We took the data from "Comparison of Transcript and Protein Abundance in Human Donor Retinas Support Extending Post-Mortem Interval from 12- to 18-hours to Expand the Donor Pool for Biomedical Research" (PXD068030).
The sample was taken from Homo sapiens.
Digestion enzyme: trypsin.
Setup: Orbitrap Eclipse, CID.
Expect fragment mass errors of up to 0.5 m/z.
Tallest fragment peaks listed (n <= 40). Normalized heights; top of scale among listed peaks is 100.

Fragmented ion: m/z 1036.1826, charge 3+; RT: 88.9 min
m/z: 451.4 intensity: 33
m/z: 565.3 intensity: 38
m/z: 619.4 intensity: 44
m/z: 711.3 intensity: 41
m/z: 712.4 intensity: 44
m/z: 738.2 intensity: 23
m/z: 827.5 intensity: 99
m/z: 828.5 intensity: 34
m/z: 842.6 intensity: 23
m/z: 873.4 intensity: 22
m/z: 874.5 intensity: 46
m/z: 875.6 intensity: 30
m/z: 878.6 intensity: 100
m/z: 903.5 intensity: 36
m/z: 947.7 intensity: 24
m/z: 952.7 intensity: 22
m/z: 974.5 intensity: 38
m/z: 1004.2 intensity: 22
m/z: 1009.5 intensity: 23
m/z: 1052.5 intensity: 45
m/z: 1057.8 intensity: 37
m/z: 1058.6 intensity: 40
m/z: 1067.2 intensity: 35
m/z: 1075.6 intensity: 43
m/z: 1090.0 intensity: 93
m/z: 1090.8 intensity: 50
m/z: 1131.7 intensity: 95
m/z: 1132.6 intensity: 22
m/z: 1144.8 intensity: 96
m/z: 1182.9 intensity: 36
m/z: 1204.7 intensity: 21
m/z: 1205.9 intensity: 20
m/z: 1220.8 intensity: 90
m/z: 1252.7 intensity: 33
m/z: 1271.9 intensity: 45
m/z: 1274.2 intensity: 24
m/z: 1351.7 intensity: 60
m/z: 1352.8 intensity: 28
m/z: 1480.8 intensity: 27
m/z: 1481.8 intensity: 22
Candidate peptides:
1. (tmtpro)-NLSPSASQYVEQM(ox)FETFDFNK(tmtpro) [99%]
Modified residues: a TMTpro tag on the N-terminus, oxidation on M13 and a TMTpro tag on K21
Matched intensity: 53%
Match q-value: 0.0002
Protein's organism: Homo sapiens
Observed mass: 3105.526 Da
Order taken from the database: N1-S3, P4-A6, S7-Q8, V10-E11, Q12-F14
Marked peaks: 878.6 -> y11++ or b13++, 827.5 -> y4+, 1131.7 -> b17-H2O++, 1351.7 -> y8+ or b10+, 874.5 -> b6+, 1271.9 -> b19++, 619.4 -> b3+, 712.4 -> y3+, 1075.6 -> y6+, 565.3 -> y2+, 974.5 -> y5+, 1067.2 -> b16++, 828.5 -> y4+ iso1, 451.4 -> y1+, 1252.7 -> b9+, 875.6 -> b6+ iso1, 1480.8 -> b11+, 1009.5 -> y13++, 1481.8 -> b11+ iso1, 1204.7 -> y7+